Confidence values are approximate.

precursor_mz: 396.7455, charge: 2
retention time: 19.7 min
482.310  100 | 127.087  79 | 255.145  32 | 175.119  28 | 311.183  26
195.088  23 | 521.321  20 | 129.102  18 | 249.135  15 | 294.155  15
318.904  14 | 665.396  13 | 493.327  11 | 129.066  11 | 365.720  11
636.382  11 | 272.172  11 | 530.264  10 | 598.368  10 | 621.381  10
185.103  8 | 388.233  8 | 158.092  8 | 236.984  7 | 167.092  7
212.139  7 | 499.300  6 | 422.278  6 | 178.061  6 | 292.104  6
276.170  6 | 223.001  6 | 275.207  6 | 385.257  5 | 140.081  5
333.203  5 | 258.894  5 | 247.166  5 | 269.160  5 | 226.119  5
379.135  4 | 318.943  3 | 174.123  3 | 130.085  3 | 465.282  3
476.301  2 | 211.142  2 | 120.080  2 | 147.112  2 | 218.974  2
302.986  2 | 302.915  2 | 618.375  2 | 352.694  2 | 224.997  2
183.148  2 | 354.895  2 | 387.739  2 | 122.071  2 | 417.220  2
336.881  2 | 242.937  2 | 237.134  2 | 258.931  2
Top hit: GPRPLPR (fair, 65%); alternatively GRPPLPR (speculative, 5%)
These differ by one swap of neighbours.
Fragment ions, taking the likeliest candidate: 127.09 is a2 | 158.09 is y1-NH3 | 175.12 is y1 | 183.15 is internal PL-CO | 211.14 is internal PL | 255.15 is y2-NH3 | 272.17 is y2 | 294.16 is b3-NH3 | 311.18 is b3 | 385.26 is y3 | 387.74 is p-H2O^2 | 388.23 is p-NH3^2 | 465.28 is y4-NH3 | 482.31 is y4 | 493.33 is a5 | 521.32 is b5 | 618.38 is b6 | 621.38 is y5-NH3

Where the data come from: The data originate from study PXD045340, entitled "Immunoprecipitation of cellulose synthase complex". The sample originates from Arabidopsis thaliana. Digested with trypsin. Acquisition: HCD on Q Exactive.